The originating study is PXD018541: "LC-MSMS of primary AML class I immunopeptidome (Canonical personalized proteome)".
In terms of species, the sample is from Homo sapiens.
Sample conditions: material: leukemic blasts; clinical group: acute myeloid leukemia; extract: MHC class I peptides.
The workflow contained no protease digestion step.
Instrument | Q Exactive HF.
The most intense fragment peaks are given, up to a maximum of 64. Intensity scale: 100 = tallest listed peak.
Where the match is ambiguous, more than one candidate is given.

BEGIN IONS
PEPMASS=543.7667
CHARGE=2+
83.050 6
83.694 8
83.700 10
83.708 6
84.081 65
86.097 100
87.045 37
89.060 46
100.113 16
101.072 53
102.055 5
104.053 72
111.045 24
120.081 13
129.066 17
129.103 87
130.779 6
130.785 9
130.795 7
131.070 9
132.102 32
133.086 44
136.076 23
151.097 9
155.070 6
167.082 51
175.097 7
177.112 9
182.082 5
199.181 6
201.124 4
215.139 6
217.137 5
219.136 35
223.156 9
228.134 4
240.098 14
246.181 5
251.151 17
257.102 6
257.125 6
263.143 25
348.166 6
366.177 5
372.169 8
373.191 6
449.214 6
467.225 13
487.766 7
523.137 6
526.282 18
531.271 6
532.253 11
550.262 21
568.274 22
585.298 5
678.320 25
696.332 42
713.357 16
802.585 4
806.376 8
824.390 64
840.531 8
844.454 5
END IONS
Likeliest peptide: HLDTTQQMI, probability 99%
Calculated monoisotopic mass: 1085.5175 Da
Intensity explained: 43%
Bonds covered: 7 of 8
From protein: Dynactin subunit 2 (DCTN2, Q13561)
Residues: 352-360
Neutral mass: 1085.519 Da
Residues whose order the peaks leave open: H1-L2
Ion assignments: 86.10 = Imm-L/I; 101.07 = Imm-Q; 104.05 = Imm-M; 132.10 = y1; 223.16 = a2; 251.15 = b2; 263.14 = y2; 348.17 = b3-H2O; 366.18 = b3; 373.19 = y3-H2O; 449.21 = b4-H2O; 467.23 = b4; 550.26 = b5-H2O; 568.27 = b5; 678.32 = b6-H2O; 696.33 = b6; 806.38 = b7-H2O; 824.39 = b7